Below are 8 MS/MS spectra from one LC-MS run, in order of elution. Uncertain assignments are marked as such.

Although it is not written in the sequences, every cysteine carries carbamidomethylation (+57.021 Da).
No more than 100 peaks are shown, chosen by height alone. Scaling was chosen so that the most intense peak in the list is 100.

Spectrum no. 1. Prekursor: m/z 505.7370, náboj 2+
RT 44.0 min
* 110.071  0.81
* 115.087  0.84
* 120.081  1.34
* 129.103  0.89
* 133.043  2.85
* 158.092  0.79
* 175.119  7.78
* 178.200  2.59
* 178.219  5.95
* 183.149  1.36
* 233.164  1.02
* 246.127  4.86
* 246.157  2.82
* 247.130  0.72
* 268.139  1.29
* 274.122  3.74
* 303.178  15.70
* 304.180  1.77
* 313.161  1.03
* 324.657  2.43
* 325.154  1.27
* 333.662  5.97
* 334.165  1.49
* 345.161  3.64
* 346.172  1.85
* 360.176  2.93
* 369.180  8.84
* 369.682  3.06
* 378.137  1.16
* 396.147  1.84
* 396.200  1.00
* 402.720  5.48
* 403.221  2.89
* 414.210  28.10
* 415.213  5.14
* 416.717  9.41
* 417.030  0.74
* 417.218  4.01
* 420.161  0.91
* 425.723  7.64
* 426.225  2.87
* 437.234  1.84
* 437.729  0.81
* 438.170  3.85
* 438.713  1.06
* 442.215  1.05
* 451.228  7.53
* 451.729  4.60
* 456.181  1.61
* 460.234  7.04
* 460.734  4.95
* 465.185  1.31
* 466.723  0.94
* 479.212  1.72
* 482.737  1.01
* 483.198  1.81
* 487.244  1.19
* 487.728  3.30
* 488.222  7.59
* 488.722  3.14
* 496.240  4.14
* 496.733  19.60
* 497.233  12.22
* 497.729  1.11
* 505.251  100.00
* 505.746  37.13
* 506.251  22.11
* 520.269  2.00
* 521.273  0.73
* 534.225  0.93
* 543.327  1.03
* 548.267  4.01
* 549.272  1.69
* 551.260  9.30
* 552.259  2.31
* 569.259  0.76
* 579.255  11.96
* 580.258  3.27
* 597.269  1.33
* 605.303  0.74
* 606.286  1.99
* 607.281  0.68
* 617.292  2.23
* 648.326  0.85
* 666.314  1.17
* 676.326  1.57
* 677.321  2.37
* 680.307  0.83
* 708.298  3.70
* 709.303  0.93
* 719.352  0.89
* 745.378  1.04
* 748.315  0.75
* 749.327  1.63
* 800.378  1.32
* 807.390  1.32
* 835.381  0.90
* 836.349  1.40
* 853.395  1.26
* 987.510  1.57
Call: CLAPLEGAR with an aluminium ion in place of three protons (+23.958 Da); the site is not settled - very likely
Matched peaks:
- parent-H2O^2, 496.733
- y3, 303.178
- parent-H2O^2 13C, 497.233
- y8-H2O^2, 416.717
- y5-H2O, 551.260
- y7^2, 369.180
- y1, 175.119
- y8^2, 425.723
- y6^2, 333.662
- a2, 246.127
- y8-H2O^2 13C, 417.218
- y4-H2O, 438.170
- b2, 274.122
- b6, 708.298
- b3, 345.161
- y7^2 13C, 369.682
- y7-H2O^2, 360.176
- y8^2 13C, 426.225
- a1, 133.043
- y2, 246.157
- y6-H2O^2, 324.657
- y5-H2O 13C, 552.259
- y3 13C, 304.180
- y4, 456.181
- y6^2 13C, 334.165
- b8, 836.349
- y6, 666.314
- b4, 442.215
- b6 13C, 709.303
- y7-H2O, 719.352
- a6, 680.307
- y1-NH3, 158.092
- y5, 569.259
- a2 13C, 247.130

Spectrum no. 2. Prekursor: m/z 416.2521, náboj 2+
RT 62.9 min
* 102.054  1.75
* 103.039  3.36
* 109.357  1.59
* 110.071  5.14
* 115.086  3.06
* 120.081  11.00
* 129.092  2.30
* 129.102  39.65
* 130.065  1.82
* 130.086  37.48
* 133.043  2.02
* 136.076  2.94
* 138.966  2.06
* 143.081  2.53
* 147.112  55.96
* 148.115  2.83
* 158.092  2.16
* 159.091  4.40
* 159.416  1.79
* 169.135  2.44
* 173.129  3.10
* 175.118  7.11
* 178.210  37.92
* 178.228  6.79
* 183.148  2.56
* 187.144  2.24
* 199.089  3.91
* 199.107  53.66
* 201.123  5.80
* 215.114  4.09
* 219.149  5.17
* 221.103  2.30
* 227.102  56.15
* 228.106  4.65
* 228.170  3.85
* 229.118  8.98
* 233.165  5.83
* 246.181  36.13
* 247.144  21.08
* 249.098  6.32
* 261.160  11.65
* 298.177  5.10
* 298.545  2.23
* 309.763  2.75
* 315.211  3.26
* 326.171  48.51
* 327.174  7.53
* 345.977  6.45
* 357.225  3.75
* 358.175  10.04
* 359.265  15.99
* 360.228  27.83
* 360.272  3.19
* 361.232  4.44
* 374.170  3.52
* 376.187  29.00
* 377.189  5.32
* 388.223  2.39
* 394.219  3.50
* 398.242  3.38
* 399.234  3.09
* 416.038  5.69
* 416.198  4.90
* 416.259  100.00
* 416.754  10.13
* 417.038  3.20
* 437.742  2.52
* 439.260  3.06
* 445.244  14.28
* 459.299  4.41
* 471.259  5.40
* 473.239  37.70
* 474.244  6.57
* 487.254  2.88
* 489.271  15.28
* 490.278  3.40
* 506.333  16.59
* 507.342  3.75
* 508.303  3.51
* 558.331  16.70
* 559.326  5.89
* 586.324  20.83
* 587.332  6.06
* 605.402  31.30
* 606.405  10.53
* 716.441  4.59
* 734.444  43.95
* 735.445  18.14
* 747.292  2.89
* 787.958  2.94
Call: PEVFLVK - near certain
Matched peaks:
- b2, 227.102
- y1, 147.112
- a2, 199.107
- b3, 326.171
- y6, 734.444
- y1-H2O, 129.102
- b4, 473.239
- y1-NH3, 130.086
- y2, 246.181
- y5, 605.402
- int EVF, 376.187
- int VFL, 360.228
- int VF, 247.144
- b5, 586.324
- y6 13C, 735.445
- a5, 558.331
- y4, 506.333
- y3, 359.265
- int EVFL, 489.271
- a4, 445.244
- int FL, 261.160
- immonium F, 120.081
- y5 13C, 606.405
- int EVF-H2O, 358.175
- int EV, 229.118
- b3 13C, 327.174
- b4 13C, 474.244
- b5 13C, 587.332
- int FL-CO, 233.165
- int EV-CO, 201.123
- int EVF 13C, 377.189
- int VF-CO, 219.149
- a3, 298.177
- b2 13C, 228.106
- int VFL 13C, 361.232
- int VFLV, 459.299
- y2-H2O, 228.170
- y4 13C, 507.342
- int EVFL 13C, 490.278
- y3 13C, 360.272
- y1 13C, 148.115
- immonium E, 102.054

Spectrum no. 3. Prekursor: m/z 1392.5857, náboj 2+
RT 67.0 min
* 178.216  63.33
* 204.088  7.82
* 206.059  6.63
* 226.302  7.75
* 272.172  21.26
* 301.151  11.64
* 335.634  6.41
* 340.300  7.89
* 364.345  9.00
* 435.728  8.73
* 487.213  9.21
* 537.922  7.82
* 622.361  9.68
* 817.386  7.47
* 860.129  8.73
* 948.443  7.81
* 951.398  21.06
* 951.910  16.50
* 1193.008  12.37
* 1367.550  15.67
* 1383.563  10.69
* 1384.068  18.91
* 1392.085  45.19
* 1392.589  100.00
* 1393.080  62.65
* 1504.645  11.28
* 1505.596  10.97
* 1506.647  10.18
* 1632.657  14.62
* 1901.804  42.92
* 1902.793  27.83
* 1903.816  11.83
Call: GGDVASMYTPTAQHCQMMCTFHPR isolated at M+1 - very likely
Matched peaks:
- parent^2 13C, 1392.589
- parent^2 13C2, 1393.080
- parent^2, 1392.085
- y15, 1901.804
- y15 13C, 1902.793
- y2, 272.172
- y15^2, 951.398
- parent-NH3^2 13C, 1384.068
- y10, 1367.550
- y12, 1632.657
- int TAQ, 301.151
- parent-NH3^2, 1383.563
- b6, 487.213
- y6, 817.386

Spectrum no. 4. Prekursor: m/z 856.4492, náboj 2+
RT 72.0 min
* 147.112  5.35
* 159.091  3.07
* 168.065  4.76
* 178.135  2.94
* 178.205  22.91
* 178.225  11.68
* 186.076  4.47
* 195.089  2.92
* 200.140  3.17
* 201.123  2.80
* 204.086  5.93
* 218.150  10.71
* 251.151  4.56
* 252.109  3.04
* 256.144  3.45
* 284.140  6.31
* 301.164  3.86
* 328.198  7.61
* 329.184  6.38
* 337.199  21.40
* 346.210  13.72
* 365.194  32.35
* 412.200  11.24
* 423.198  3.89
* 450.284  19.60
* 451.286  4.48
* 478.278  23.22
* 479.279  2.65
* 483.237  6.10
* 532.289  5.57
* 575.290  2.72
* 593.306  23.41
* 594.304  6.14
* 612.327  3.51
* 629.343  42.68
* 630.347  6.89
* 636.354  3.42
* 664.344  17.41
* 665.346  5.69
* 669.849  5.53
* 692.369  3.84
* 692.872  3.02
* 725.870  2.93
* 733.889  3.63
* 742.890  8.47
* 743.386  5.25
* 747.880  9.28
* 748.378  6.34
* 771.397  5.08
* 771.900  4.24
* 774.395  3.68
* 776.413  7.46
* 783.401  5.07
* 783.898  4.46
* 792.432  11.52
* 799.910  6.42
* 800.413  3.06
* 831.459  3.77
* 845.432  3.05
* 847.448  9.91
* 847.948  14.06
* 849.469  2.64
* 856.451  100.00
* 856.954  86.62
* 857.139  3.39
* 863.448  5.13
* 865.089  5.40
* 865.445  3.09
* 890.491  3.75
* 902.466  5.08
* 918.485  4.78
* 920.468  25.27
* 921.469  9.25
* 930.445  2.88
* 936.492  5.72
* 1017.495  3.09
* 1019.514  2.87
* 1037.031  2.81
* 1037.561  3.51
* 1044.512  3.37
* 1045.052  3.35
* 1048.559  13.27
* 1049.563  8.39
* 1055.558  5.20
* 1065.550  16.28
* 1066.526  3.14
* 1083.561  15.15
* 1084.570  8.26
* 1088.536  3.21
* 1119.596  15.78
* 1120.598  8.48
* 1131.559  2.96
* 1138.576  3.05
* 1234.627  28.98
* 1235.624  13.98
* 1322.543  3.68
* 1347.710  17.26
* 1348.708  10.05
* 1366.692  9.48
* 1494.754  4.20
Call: LGGHLDAKGSFPWQAK - near certain
Matched peaks:
- parent^2, 856.451
- parent^2 13C, 856.954
- y5, 629.343
- b4, 365.194
- y11, 1234.627
- y8, 920.468
- b6, 593.306
- b5, 478.278
- a4, 337.199
- a5, 450.284
- b7, 664.344
- y12, 1347.710
- b11-H2O, 1065.550
- y10, 1119.596
- b11, 1083.561
- parent-H2O^2 13C, 847.948
- y11 13C, 1235.624
- y3, 346.210
- y9, 1048.559
- b8, 792.432
- int PWQ, 412.200
- y2, 218.150
- y12 13C, 1348.708
- parent-H2O^2, 847.448
- b13, 1366.692
- b14^2, 747.880
- y8 13C, 921.469
- y10 13C, 1120.598
- y13^2, 742.890
- y9 13C, 1049.563
- b11 13C, 1084.570
- y3-H2O, 328.198
- y6, 776.413
- y5 13C, 630.347
- y15^2, 799.910
- y3-NH3, 329.184
- b14^2 13C, 748.378
- int PW, 284.140
- b6 13C, 594.304
- int PWQA, 483.237
- b10, 936.492
- b7 13C, 665.346
- y4, 532.289
- y1, 147.112
- y13^2 13C, 743.386
- y7, 863.448
- y14^2, 771.397
- b15^2, 783.401
- b10-H2O, 918.485
- int HL, 251.151
- a5 13C, 451.286
- b15^2 13C, 783.898
- y14^2 13C, 771.900
- b14, 1494.754
- int GHLD, 423.198
- b15-H2O^2, 774.395
- y13-H2O^2, 733.889
- int PW-CO, 256.144
- a3, 200.140
- b11-NH3, 1066.526
- immonium W, 159.091
- y15^2 13C, 800.413
- y7-H2O, 845.432
- int GGH, 252.109
- int GH, 195.089
- y2-NH3, 201.123
- b6-H2O, 575.290
- b5 13C, 479.279
- b9, 849.469

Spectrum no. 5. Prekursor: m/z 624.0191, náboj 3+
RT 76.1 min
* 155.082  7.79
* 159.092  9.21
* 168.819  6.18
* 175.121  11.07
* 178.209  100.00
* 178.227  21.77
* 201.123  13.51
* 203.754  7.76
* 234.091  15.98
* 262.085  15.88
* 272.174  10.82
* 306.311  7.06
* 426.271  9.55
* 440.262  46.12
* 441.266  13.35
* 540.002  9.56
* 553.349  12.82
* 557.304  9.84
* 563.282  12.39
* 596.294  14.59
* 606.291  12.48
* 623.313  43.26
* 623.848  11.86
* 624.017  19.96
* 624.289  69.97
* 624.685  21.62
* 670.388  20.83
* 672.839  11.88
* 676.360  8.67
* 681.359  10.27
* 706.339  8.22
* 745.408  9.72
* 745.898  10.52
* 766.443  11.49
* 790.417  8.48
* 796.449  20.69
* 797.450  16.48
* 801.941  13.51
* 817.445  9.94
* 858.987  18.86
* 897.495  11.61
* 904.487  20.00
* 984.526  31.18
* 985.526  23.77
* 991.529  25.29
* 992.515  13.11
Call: GPLLKQELSSFID[Dehydrated]KGQK - very likely
Matched peaks:
- b8^2, 440.262
- y9, 991.529
- y6, 670.388
- y8, 904.487
- parent^3, 624.017
- y14^2, 801.941
- y12-NH3^2, 672.839
- b7, 766.443
- y12^2, 681.359
- y7, 817.445
- y5, 557.304
- y13^2, 745.408
- b2, 155.082

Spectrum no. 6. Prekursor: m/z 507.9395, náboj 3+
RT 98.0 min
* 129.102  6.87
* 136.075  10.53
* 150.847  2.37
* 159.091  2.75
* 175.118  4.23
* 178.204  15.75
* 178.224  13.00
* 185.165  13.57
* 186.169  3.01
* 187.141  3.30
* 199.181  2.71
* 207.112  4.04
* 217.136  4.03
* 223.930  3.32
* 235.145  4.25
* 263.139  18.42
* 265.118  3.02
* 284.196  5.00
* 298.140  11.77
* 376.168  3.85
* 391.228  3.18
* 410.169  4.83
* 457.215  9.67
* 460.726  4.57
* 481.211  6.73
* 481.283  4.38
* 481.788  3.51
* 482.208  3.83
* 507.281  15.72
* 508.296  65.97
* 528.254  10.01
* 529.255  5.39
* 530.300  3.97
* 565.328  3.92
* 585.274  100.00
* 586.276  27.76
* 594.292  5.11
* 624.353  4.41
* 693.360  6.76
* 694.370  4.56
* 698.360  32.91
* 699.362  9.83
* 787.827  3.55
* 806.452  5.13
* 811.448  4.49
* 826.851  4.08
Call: LVAYYTLIGAN[Ammonia-loss]GQR - toss-up; or LVAYYTLIGANGQ[Ammonia-loss]R - long shot
The site of the modification is ambiguous.
Matched peaks for the first candidate:
- y6, 585.274
- y7, 698.360
- y6 13C, 586.276
- a2, 185.165
- immonium Y, 136.075
- y5, 528.254
- y7 13C, 699.362
- y4, 457.215
- b6-H2O, 693.360
- y5 13C, 529.255
- b7-H2O, 806.452
- b3, 284.196
- b6-H2O 13C, 694.370
- y8, 811.448
- y1, 175.118
- int YT, 265.118
- a2 13C, 186.169

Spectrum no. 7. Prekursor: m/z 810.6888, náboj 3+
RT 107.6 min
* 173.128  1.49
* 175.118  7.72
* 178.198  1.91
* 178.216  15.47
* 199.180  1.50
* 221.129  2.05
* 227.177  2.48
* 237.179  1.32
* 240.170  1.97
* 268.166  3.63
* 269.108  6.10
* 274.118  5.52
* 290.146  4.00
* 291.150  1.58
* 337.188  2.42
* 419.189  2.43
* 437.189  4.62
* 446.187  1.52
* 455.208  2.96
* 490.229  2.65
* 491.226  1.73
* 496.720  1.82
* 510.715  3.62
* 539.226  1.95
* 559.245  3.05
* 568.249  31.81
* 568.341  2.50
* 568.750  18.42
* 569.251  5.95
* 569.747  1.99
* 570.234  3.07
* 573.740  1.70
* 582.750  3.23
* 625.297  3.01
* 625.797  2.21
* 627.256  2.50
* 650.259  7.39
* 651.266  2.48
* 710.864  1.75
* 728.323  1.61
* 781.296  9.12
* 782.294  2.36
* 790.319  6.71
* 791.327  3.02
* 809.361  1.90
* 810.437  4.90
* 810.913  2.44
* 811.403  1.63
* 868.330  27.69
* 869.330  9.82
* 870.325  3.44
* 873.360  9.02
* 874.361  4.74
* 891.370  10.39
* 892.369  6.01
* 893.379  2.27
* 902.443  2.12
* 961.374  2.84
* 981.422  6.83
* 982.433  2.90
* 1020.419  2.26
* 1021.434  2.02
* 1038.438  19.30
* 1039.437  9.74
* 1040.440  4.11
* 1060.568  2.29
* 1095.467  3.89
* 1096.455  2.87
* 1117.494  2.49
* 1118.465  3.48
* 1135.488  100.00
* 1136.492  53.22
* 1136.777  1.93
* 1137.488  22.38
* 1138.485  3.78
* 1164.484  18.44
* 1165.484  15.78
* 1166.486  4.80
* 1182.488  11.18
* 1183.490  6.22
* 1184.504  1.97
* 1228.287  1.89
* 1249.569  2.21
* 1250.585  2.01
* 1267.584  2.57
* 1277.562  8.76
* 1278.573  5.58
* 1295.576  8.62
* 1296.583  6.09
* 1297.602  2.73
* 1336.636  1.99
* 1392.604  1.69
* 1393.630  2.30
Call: MHSVN[Deamidated]GYTFGSLPGLSMCAEDR - near certain
Matched peaks:
- y10, 1135.488
- y10 13C, 1136.492
- y10^2, 568.249
- y7, 868.330
- y10 13C2, 1137.488
- b9, 1038.438
- b11-H2O, 1164.484
- y10^2 13C, 568.750
- b11-H2O 13C, 1165.484
- b11, 1182.488
- b8, 891.370
- y7 13C, 869.330
- b9 13C, 1039.437
- y6, 781.296
- b8-H2O, 873.360
- b12-H2O, 1277.562
- b12, 1295.576
- y1, 175.118
- y5, 650.259
- y8, 981.422
- b7, 790.319
- b11 13C, 1183.490
- b2, 269.108
- b12 13C, 1296.583
- b8 13C, 892.369
- y10^2 13C2, 569.251
- b12-H2O 13C, 1278.573
- b11-H2O 13C2, 1166.486
- b8-H2O 13C, 874.361
- b9 13C2, 1040.440
- y2, 290.146
- b10, 1095.467
- y10 13C3, 1138.485
- int LPG, 268.166
- b9-H2O^2, 510.715
- y10-NH3, 1118.465
- b11-H2O^2, 582.750
- b5, 570.234
- y10-H2O^2, 559.245
- b7 13C, 791.327
- b4, 455.208
- y8 13C, 982.433
- y4, 490.229
- a12, 1267.584
- b6, 627.256
- y5 13C, 651.266
- y3, 419.189
- y6 13C, 782.294
- b8 13C2, 893.379
- b9-H2O, 1020.419
- b10-H2O^2, 539.226
- y2 13C, 291.150
- b8^2, 446.187

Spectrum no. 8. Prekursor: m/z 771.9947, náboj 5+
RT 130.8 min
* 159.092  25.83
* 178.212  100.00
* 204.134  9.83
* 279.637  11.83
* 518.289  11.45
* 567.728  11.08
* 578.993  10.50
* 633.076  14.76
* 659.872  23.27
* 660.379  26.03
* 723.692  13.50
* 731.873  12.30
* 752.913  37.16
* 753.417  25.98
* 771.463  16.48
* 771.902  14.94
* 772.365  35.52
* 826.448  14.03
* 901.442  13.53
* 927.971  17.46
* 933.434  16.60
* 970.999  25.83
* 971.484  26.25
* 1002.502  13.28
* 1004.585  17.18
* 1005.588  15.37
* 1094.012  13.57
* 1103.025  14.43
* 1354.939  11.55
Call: EALKLEEGKHYLM[Oxidation]WGLSSDFWGEKPNLSYIIGK isolated at M+1 - toss-up; or EALKLEEGKHYLMW[Oxidation]GLSSDFWGEKPNLSYIIGK isolated at M+1 - long shot
The site of the modification is ambiguous.
Matched peaks for the first candidate:
- y13^2, 752.913
- y12^2 13C, 660.379
- y13^2 13C, 753.417
- immonium W, 159.092
- y17^2, 970.999
- y12^2, 659.872
- y9, 1004.585
- y9 13C, 1005.588
- y14^2, 826.448
- b15^2, 901.442
- y2, 204.134

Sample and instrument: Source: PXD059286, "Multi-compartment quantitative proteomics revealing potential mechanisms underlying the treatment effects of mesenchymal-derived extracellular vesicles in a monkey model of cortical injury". The biological source of the sample is Macaca mulatta. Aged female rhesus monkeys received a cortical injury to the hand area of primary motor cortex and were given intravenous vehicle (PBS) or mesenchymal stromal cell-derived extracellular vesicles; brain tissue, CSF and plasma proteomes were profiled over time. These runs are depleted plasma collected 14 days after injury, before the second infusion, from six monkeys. The proteins had been digested by trypsin. Acquired on Orbitrap Fusion Lumos with HCD.